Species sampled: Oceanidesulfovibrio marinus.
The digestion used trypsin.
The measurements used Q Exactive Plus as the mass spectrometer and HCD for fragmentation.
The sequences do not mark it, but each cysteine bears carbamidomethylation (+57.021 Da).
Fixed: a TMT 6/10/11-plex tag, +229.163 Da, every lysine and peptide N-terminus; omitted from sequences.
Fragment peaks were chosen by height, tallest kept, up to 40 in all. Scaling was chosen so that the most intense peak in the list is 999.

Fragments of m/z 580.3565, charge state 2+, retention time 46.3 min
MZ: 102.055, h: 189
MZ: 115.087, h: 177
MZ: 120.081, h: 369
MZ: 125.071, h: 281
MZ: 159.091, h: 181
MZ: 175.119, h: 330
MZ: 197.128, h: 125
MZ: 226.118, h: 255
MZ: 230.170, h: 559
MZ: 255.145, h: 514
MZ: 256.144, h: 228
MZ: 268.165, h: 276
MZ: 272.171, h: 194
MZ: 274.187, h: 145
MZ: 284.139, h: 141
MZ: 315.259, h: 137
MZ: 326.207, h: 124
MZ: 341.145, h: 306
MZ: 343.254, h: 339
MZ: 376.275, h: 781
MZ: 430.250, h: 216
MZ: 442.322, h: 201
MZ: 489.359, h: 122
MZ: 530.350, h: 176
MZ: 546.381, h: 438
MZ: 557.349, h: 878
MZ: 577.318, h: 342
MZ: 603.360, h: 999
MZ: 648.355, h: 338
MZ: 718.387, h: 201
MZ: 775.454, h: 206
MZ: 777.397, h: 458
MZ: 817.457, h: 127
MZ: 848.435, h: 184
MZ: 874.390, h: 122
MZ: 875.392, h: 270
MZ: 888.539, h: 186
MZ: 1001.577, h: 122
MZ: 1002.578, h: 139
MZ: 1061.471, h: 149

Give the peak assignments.
175.119 y_1, 272.171 y_2, 603.360 y_5, 718.387 y_6, 817.457 y_7, 343.254 b_1, 442.322 b_2, 557.349 b_3, 775.454 b_5, 888.539 b_6, 255.145 y_2-NH3, 315.259 a_1, 120.081 imm. F, 230.170 intact tag

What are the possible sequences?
{"LVN[+0.9840]FALPR": "99%"}